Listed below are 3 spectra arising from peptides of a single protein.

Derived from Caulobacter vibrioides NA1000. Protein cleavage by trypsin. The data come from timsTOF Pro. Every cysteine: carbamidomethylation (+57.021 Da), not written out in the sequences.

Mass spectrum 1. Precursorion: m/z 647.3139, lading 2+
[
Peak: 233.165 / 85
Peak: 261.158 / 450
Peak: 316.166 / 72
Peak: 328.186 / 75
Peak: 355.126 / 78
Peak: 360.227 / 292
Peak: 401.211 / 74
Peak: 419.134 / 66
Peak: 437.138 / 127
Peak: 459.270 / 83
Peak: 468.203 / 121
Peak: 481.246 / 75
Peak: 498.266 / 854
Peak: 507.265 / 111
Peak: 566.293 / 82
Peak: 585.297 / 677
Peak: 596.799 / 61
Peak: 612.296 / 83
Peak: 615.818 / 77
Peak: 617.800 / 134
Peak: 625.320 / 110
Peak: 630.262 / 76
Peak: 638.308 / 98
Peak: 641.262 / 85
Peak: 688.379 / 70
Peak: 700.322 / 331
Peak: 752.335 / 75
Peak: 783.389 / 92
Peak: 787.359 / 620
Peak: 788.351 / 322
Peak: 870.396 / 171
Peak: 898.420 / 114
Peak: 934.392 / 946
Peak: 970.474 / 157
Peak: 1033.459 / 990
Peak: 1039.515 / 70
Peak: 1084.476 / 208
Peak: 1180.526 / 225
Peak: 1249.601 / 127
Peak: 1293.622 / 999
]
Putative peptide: LFVM[Oxidation]SDSPPER (confidence 99%)
Annotation:
mz,ion
233.165,a2
261.158,b2
360.227,b3
401.211,y3
498.266,y4
507.265,b4
585.297,y5
638.308,parent-H2O^2+
700.322,y6
787.359,y7
870.396,y8-CH4SO
934.392,y8
1033.459,y9
1180.526,y10

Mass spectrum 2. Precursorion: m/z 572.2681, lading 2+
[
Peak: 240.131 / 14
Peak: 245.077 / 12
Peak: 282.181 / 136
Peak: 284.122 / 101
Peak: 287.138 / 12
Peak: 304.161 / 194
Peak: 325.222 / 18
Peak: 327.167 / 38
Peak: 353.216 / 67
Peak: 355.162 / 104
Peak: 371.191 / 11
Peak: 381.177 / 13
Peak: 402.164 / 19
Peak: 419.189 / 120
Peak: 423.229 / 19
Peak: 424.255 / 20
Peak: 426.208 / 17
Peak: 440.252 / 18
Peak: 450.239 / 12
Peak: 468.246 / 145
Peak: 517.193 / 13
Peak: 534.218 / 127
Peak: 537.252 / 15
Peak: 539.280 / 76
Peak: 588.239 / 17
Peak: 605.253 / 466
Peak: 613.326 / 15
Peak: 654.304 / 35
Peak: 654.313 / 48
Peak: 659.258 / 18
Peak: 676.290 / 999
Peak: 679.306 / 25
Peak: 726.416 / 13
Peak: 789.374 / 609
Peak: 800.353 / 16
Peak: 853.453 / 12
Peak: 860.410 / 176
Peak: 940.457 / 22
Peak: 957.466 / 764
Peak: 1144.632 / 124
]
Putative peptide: ADPALAADDER (confidence 99%)
Annotation:
mz,ion
245.077,int DE
282.181,int PAL
284.122,b3
287.138,y2-NH3
304.161,y2
327.167,a4
353.216,int PALA
355.162,b4
371.191,int LAAD
402.164,y3-NH3
419.189,y3
424.255,int PALAA
440.252,a5
450.239,b5-H2O
468.246,b5
517.193,y4-NH3
534.218,y4
539.280,b6
605.253,y5
659.258,y6-NH3
676.290,y6
789.374,y7
860.410,y8
957.466,y9

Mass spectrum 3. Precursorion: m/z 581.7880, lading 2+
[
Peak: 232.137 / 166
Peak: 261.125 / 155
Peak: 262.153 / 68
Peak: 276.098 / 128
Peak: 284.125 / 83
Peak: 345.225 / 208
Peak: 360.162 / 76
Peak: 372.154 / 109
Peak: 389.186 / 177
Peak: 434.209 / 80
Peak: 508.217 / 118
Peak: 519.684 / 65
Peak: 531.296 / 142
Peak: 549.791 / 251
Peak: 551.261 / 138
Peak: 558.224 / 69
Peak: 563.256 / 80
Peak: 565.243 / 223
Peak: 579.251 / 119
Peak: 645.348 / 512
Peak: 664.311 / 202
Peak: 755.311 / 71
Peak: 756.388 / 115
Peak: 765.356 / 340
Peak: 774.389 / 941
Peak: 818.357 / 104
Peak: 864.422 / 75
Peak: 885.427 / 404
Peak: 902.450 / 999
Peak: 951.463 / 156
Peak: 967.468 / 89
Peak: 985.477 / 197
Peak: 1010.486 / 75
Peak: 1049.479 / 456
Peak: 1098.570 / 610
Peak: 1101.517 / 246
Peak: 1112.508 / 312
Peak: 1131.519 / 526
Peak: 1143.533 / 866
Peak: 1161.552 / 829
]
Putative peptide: LM[Oxidation]QENWIGR (confidence 99%)
Annotation:
mz,ion
232.137,y2
261.125,b2
345.225,y3
372.154,b3-NH3
389.186,b3
531.296,y4
549.791,parent-CH4SO^2+
645.348,y5
756.388,y6-H2O
774.389,y6
818.357,b6
885.427,y7-NH3
902.450,y7
1049.479,y8

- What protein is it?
  Leucine--tRNA ligase (leuS, B8GW27).

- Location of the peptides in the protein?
  LMQENWIGR (218-226), LFVMSDSPPER (648-658), ADPALAADDER (791-801).

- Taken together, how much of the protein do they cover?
  31 out of 861 residues (4%).